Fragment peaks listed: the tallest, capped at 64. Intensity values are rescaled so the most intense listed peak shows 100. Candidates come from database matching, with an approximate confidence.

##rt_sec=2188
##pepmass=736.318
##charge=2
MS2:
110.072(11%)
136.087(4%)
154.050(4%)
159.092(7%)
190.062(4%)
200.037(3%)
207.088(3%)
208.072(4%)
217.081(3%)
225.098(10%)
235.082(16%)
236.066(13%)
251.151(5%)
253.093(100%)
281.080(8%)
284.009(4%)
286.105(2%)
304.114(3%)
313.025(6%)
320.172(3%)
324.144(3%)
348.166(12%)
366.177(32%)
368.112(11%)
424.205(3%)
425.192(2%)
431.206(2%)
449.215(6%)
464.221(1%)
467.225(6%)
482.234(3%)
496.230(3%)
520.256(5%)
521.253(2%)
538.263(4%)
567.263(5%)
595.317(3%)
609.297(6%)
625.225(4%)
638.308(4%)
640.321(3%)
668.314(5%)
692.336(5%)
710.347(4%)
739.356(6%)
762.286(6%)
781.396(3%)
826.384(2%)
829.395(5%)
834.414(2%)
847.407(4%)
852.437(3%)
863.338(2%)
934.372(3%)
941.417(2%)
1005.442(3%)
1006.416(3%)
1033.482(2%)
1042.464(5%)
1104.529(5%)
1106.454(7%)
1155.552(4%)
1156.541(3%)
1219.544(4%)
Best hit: DHLTAATHWASM(ox)D (99%)
PTMs: oxidation on M12
Monoisotopic mass: 1470.6198 Da
Cleavages seen: 10 of 12
Protein's organism: Homo sapiens
Measured neutral mass: 1470.621 Da
Order not shown by the fragments: D1-H2, M12-D13
Peak labels: 110.072: immonium H | 159.092: immonium W | 217.081: y2-64 | 225.098: a2 | 235.082: b2-18 | 251.151: int(HL) | 253.093: b2 | 281.080: y2 | 304.114: y3-64 | 324.144: int(HW) | 348.166: b3-18 | 366.177: b3 | 368.112: y3 | 424.205: b8(2+) | 425.192: int(THW) | 449.215: b4-18 | 467.225: b4 | 496.230: int(ATHW) | 520.256: b5-18 | 538.263: b5 | 609.297: b6 | 625.225: y5 | 692.336: b7-18 | 710.347: b7 | 762.286: y6 | 829.395: b8-18 | 847.407: b8 | 863.338: y7 | 934.372: y8 | 941.417: y9-64 | 1033.482: b9 | 1042.464: y10-64 | 1104.529: b10 | 1106.454: y10 | 1219.544: y11

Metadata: The sample was obtained from Homo sapiens. Tandem mass spectra were obtained by HCD.